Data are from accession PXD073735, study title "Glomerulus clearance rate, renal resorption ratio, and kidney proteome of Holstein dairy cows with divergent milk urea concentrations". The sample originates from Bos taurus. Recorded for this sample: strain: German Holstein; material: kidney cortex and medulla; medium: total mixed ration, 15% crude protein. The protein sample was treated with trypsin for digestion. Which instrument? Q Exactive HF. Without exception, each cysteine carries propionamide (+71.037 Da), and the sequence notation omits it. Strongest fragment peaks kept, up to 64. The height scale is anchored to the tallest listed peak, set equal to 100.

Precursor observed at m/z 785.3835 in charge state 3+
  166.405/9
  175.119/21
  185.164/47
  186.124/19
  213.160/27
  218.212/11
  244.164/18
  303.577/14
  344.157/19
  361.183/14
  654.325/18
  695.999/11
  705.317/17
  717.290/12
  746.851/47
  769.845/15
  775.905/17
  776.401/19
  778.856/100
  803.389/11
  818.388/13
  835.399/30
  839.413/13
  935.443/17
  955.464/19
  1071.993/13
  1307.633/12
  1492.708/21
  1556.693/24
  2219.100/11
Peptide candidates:
#1 LVSEGQALPDM[Oxidation]EIHLQTDADR (prob. 90%)
Molecular formula: C98H160N28O37S; Calculated monoisotopic mass: 2353.1220 Da; Error: +2.8 ppm; Matched intensity: 63%; Cleavages seen: 7 of 20; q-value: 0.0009; Source protein: Heat shock protein 75 kDa, mitochondrial (TRAP1, Q2TBI4); Measured neutral mass: 2353.129 Da
Peaks accounted for:
778.86  y13(2+)
185.16  a2
746.85  y13-64(2+)
835.40  y14(2+)
213.16  b2
1556.69  y13
175.12  y1
1492.71  y13-64
344.16  y3-17
955.46  y8
705.32  y6
769.85  y13-18(2+)
361.18  y3